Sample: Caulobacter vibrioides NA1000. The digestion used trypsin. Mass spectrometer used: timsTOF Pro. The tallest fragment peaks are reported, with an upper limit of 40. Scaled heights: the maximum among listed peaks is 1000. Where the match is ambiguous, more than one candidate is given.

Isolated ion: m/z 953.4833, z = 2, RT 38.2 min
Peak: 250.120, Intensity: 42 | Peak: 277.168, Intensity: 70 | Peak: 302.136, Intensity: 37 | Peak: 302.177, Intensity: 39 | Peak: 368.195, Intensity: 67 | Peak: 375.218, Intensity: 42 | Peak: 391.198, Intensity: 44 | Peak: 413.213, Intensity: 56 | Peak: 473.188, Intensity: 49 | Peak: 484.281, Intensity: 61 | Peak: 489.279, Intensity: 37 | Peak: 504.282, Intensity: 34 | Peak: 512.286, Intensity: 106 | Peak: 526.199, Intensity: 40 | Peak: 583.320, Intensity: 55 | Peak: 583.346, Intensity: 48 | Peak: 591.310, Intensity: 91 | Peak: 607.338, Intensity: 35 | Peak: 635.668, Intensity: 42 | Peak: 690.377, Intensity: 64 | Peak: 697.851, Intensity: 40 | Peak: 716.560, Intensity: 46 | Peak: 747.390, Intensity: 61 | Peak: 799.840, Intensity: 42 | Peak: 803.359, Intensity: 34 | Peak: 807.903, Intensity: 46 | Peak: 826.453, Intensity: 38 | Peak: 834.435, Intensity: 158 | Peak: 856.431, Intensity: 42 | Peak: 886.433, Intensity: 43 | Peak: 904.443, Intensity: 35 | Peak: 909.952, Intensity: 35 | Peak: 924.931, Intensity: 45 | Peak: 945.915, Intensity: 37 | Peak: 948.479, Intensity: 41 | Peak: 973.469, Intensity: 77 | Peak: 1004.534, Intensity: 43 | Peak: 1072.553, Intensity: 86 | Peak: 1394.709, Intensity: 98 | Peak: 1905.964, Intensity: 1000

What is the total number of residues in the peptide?
A total of 20 residues.

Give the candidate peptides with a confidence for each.
  AVGGQVAGDFAVSGVSIDTR (confidence 99%)

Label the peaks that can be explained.
1905.964 -> parent | 834.435 -> y8 | 512.286 -> b6 | 1394.709 -> y14 | 591.310 -> y5 | 1072.553 -> b12 | 973.469 -> b11 | 690.377 -> y6 | 747.390 -> y7 | 413.213 -> b5 | 583.320 -> b7 | 391.198 -> y3 | 1004.534 -> y10 | 697.851 -> y14++ | 504.282 -> y4

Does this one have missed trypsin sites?
Zero missed sites.